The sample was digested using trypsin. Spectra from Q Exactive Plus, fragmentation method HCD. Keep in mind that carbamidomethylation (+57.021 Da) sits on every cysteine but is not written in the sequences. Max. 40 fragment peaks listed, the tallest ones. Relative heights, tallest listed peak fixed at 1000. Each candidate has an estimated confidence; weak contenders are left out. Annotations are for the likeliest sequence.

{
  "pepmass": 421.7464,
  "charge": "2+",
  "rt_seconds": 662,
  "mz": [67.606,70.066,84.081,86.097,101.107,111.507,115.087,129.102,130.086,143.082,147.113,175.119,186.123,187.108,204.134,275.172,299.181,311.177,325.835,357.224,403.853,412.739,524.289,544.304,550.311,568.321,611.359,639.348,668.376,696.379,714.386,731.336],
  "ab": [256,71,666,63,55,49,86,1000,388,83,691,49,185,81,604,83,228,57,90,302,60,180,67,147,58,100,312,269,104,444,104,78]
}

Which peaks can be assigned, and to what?
147.113: y1 +K | 204.134: y2 +G | 275.172: y3 +A | 544.304: y6 +PAT | 143.082: b2 +AA | 299.181: b3 +R | 568.321: b6 +PAT | 696.379: b8 +AG | 129.102: y1-H2O | 130.086: y1-NH3 | 186.123: y2-H2O | 187.108: y2-NH3 | 550.311: b6-H2O | 311.177: b7-H2O(2+) | 115.087: a2 | 412.739: precursor-H2O(2+) | 70.066: immonium P | 84.081: immonium K-NH3 | 101.107: immonium K

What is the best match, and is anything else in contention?
AARPATAGK
Estimated confidence: firm

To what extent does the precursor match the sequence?
Calculated m/z 421.7458 implies an error of +1.5 ppm.

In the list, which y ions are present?
y1, y2, y3 and y6.

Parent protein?
Protein RCC2 (RCC2, Q9P258), residues 69 to 77.

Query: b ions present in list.
b2, b3, b6 and b8.